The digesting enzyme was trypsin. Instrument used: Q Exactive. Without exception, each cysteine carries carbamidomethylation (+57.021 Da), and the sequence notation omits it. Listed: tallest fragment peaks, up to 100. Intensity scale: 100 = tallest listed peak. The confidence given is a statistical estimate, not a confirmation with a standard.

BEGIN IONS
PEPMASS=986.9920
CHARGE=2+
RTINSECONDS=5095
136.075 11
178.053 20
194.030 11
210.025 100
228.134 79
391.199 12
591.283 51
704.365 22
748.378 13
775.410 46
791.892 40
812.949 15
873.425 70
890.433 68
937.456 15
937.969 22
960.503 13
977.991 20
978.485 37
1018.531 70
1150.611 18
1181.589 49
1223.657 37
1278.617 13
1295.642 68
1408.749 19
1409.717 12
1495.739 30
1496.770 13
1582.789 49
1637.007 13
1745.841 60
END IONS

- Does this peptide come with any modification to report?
  The answer is no.

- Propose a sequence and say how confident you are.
  VQYSSLNYKDALSASGNR
Probability correct: 99%
Next best: none found

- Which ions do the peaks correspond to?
  228.134: b2, 1018.531: y10, 873.425: y16(2+), 1295.642: y12, 890.433: y9, 1745.841: y16, 591.283: y6, 1582.789: y15, 1181.589: y11, 775.410: y8, 791.892: y15(2+), 978.485: precursor-NH3(2+), 1495.739: y14, 704.365: y7, 977.991: precursor-H2O(2+), 937.456: y17(2+), 1278.617: y12-NH3, 748.378: y14(2+), 391.199: b3, 136.075: imm. Y

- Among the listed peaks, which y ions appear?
  y6, y7, y8, y9, y10, y11, y12, y14, y15, y16 and y17.

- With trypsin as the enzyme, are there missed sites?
  1 (after K9).